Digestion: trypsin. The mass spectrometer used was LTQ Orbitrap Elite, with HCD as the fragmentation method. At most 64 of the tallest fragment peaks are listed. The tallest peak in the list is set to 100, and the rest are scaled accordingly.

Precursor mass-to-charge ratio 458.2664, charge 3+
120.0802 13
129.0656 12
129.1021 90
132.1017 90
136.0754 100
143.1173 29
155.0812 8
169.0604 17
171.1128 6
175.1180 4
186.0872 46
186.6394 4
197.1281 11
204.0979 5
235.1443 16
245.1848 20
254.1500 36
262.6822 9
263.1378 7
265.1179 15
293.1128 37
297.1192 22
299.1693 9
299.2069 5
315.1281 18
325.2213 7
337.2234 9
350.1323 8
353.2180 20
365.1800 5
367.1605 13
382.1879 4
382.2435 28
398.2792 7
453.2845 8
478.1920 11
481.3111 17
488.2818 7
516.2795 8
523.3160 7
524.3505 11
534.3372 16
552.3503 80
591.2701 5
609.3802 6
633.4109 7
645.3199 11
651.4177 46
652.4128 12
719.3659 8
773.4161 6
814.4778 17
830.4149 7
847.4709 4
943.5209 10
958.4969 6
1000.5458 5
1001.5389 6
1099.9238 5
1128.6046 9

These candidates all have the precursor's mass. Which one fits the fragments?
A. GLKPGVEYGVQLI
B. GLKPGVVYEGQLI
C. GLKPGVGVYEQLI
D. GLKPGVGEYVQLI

B
Per candidate, the matched b and y ions number 8 for A, 11 for B, 9 for C and 9 for D.

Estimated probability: 0.99
Assignments: y1 = 132.1017 | Imm-Y = 136.0754 | a2 = 143.1173 | internal-PG = 155.0812 | b2 = 171.1128 | internal-GQ = 186.0872 | internal-VY-CO = 235.1443 | y2 = 245.1848 | internal-PGV = 254.1500 | internal-VY = 263.1378 | internal-YE-CO = 265.1179 | internal-YE = 293.1128 | internal-EGQ-H2O = 297.1192 | internal-GQL = 299.1693 | b3 = 299.2069 | internal-EGQ = 315.1281 | internal-YEG = 350.1323 | internal-PGVV = 353.2180 | internal-KPGV = 382.2435 | b5 = 453.2845 | internal-YEGQ = 478.1920 | internal-PGVVY = 516.2795 | a6 = 524.3505 | b6-H2O = 534.3372 | b6 = 552.3503 | b7-H2O = 633.4109 | internal-PGVVYE = 645.3199 | b7 = 651.4177 | b8 = 814.4778 | b9 = 943.5209 | b10 = 1000.5458 | b11 = 1128.6046